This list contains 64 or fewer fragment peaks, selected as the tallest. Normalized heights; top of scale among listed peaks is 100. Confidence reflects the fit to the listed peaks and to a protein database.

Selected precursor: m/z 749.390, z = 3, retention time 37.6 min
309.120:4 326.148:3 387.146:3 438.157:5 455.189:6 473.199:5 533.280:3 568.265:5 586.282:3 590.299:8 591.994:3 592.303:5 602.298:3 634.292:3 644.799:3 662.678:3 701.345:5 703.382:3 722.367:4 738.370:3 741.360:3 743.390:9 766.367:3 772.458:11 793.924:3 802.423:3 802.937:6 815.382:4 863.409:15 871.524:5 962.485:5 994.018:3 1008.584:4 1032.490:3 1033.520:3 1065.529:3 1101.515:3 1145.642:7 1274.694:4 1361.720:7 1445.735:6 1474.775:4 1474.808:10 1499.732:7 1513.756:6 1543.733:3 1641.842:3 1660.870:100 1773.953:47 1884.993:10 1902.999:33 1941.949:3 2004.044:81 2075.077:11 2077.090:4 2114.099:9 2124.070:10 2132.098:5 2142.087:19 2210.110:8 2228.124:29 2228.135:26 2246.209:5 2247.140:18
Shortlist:
1) NGATEIGELSEHHVENVGLLK (prob. 99%)
Chemical formula: C96H156N28O34
Monoisotopic mass: 2245.1339 Da
Matched intensity: 60%
Backbone bonds with an ion: 14 of 20
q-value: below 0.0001
Protein: VOC family protein (D1632_09820, A0A3M7LBX4)
Residues: 111-131
Taxon: Chryseobacterium nematophagum
Measured neutral mass: 2245.148 Da
Peak labels: 1660.870 y15 | 2004.044 y18 | 1773.953 y16 | 1902.999 y17 | 2075.077 y19 | 772.458 y7 | 1474.808 y13 | 1884.993 y17-H2O | 2114.099 y20-H2O | 743.390 p-H2O+++ | 1145.642 y10 | 1361.720 y12 | 455.189 b5-H2O | 871.524 y8 | 568.265 b6-H2O | 2132.098 y20 | 473.199 b5 | 1008.584 y9 | 1274.694 y11 | 326.148 b4-H2O | 802.423 y14++ | 994.018 y18-NH3++ | 793.924 y14-NH3++ | 1101.515 b11 | 586.282 b6
Likely co-fragmented peptide: FADEAVC(+57.02)IGPAMSK (2+), giving 533.280 y5 | 590.299 y6 | 703.382 y7 | 863.409 y8 | 962.485 y9 | 1033.520 y10

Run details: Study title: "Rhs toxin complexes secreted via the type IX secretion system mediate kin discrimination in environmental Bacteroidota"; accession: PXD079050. The sample is from Chryseobacterium nematophagum. Sample conditions: material: culture supernatant (secreted proteins); time: overnight culture; extract: TCA precipitation. Peptides were generated by digestion with trypsin. Recorded on timsTOF HT.